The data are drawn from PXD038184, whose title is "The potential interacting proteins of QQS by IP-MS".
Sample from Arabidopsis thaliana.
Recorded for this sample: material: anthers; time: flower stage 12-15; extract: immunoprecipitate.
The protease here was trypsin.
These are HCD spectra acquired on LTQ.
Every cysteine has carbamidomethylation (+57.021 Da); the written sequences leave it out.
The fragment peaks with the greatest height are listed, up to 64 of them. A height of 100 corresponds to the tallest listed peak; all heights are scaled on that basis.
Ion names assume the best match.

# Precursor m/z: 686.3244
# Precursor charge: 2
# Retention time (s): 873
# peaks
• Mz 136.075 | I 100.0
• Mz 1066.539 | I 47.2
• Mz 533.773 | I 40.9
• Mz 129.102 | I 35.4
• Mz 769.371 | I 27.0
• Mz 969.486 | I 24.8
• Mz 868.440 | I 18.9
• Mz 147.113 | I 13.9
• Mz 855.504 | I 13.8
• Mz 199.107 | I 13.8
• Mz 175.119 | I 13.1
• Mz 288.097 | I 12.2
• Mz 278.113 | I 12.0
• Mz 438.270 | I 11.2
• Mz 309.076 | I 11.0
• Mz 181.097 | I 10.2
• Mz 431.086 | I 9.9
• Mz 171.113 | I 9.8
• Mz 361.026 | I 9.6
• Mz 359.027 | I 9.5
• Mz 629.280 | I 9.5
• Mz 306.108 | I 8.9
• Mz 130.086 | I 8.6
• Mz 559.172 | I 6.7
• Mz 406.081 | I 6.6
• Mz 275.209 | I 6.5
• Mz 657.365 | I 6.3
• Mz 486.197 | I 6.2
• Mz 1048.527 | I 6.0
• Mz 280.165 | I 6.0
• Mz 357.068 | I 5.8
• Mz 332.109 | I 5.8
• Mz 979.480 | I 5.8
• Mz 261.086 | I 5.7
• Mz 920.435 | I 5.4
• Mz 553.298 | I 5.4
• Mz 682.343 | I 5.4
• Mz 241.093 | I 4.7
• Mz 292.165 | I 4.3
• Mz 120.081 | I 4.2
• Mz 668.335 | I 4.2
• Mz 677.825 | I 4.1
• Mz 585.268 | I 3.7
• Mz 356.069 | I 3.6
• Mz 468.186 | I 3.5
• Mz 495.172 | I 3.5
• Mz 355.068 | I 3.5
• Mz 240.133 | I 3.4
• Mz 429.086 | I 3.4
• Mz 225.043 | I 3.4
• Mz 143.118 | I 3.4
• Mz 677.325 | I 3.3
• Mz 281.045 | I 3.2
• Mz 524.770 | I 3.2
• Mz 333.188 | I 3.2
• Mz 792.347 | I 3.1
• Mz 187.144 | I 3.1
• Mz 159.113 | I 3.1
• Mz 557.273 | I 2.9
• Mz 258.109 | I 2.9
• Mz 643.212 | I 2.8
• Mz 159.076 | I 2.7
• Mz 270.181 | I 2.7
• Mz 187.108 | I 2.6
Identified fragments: Imm-Y = 136.075 | y9 = 1066.539 | y9++ = 533.773 | y1-H2O = 129.102 | y6 = 769.371 | y8 = 969.486 | y7 = 868.440 | y1 = 147.113 | int(PT) = 199.107 | b2-H2O = 288.097 | a2 = 278.113 | y3 = 438.270 | int(PT-H2O) = 181.097 | int(PT-CO) = 171.113 | int(PTVSED) = 629.280 | b2 = 306.108 | y1-NH3 = 130.086 | y2 = 275.209 | b4-H2O = 486.197 | y9-H2O = 1048.527 | int(SED) = 332.109 | y4 = 553.298 | y5 = 682.343 | int(YK) = 292.165 | precursor-H2O++ 13C = 677.825 | b5-H2O = 585.268 | int(SEDY) = 495.172 | precursor-H2O++ = 677.325 | y9-H2O++ = 524.770 | int(VS-CO) = 159.113 | int(VS) = 187.108
Ranking:
  [+27.9949]-NYPTVSEDYKK 80%
  other 20%
Measured neutral mass: 1370.634 Da